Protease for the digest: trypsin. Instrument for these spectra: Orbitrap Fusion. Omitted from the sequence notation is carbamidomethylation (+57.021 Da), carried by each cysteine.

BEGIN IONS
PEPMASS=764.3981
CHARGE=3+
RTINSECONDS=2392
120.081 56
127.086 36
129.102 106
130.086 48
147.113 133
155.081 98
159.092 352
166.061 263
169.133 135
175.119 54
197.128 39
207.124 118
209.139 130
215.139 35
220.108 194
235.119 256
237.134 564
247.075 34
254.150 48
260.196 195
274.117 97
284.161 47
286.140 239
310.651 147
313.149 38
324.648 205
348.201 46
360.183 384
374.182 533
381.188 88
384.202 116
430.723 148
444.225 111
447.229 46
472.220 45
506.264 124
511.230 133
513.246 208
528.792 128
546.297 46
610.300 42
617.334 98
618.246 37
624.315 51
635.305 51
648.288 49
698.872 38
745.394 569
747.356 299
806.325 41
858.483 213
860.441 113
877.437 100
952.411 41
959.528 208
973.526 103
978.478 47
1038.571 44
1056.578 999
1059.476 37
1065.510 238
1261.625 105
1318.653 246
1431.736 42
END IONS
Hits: {"VHFEPHLIGPVSTLEEMDIK": "99%"}
Mods: none; Chemical formula: C104H163N25O31S; Calculated mass: 2290.1668 Da; Error: +2.5 ppm; Residues the ladder does not order: V1-H2, P10-V11, L14-E15, M17-D18
Ion assignments: 237.134 (b2) | 374.182 (b6(2+)) | 747.356 (b6) | 1318.653 (y12) | 1065.510 (y9) | 513.246 (b4) | 260.196 (y2) | 430.723 (b7(2+)) | 147.113 (y1) | 511.230 (internal HFEP) | 209.139 (a2) | 506.264 (y4) | 384.202 (b3) | 860.441 (b7) | 129.102 (y1-18) | 1261.625 (y11) | 973.526 (b8) | 877.437 (y7) | 120.081 (imm(F)) | 635.305 (y5) | 130.086 (y1-17) | 254.150 (internal GPV) | 284.161 (internal PVS) | 978.478 (y8) | 348.201 (internal PHL) | 610.300 (b5) | 1431.736 (y13) | 698.872 (b13-18(2+))